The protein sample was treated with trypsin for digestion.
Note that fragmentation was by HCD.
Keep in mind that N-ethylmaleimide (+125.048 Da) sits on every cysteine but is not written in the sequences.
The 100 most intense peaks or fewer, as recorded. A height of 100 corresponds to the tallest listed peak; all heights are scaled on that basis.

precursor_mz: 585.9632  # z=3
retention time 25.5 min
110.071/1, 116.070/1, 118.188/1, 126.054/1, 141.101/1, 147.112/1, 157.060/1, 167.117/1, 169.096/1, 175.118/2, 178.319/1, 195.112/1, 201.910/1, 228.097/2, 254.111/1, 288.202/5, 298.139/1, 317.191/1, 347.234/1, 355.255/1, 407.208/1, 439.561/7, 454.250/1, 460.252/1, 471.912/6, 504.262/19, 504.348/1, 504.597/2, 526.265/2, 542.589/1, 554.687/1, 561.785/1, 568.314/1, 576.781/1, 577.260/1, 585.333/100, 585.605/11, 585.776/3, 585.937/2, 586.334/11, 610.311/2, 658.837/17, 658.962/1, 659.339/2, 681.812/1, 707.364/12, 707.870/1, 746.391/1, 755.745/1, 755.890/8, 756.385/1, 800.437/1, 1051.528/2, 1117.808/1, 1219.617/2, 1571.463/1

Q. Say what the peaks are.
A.
* 175.12 = y1+ +R
* 317.19 = y3+ +AA
* 454.25 = y4+ +H
* 1051.53 = y10+
* 526.27 = y10++
* 561.79 = y11++ +A
* 1219.62 = y12+ +P
* 610.31 = y12++
* 658.84 = y13++ +P
* 707.36 = y14++ +P
* 755.89 = y15++ +P
* 504.26 = y15+++
* 157.06 = b2-H2O+
* 228.10 = b3-H2O+
* 141.10 = int(AP-CO)
* 167.12 = int(PP-CO)
* 169.10 = int(AP)
* 195.11 = int(PP)
* 460.25 = int(PPPPA)
* 110.07 = Imm-H
* 504.60 = y15+++ M+1
* 659.34 = y13++ M+1
* 707.87 = y14++ M+1
* 756.39 = y15++ M+1

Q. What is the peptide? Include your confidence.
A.
1. SSAPPPPAPTAAEQHAAR (confidence 99%)